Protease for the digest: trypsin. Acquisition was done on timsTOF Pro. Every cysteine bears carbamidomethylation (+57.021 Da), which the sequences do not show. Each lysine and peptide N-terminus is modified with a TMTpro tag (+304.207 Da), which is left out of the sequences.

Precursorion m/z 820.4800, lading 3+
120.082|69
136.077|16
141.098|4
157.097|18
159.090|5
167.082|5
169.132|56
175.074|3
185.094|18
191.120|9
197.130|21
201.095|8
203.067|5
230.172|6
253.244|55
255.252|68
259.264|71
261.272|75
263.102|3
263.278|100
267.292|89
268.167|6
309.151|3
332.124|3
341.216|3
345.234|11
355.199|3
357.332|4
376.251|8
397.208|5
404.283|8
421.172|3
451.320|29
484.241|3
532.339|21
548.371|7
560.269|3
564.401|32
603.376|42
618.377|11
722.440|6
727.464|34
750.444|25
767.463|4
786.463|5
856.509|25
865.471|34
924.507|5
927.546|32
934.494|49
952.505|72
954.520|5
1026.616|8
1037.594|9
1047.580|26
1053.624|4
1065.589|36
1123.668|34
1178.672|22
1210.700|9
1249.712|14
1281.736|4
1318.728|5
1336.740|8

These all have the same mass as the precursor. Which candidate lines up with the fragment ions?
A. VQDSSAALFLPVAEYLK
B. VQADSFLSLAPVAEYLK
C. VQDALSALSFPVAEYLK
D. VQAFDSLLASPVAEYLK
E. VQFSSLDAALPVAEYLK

Select D (VQAFDSLLASPVAEYLK). Matched b and y ions per candidate: 10 for A, 13 for B, 10 for C, 19 for D and 10 for E.

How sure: strong
Peak annotations:
451.320 → y1 +K
564.401 → y2 +L
727.464 → y3 +Y
856.509 → y4 +E
927.546 → y5 +A
1026.616 → y6 +V
1123.668 → y7 +P
1210.700 → y8 +S
1281.736 → y9 +A
404.283 → b1 +V
532.339 → b2 +Q
603.376 → b3 +A
750.444 → b4 +F
865.471 → b5 +D
952.505 → b6 +S
1065.589 → b7 +L
1178.672 → b8 +L
1249.712 → b9 +A
1336.740 → b10 +S
934.494 → b6-H2O
1047.580 → b7-H2O
1318.728 → b10-H2O
924.507 → a6
1037.594 → a7
169.132 → internal PV-CO
197.130 → internal PV
203.067 → internal DS
263.102 → internal FD
268.167 → internal PVA
355.199 → internal ASPV
397.208 → internal PVAE
421.172 → internal AFDS
560.269 → internal PVAEY
120.082 → immonium F
136.077 → immonium Y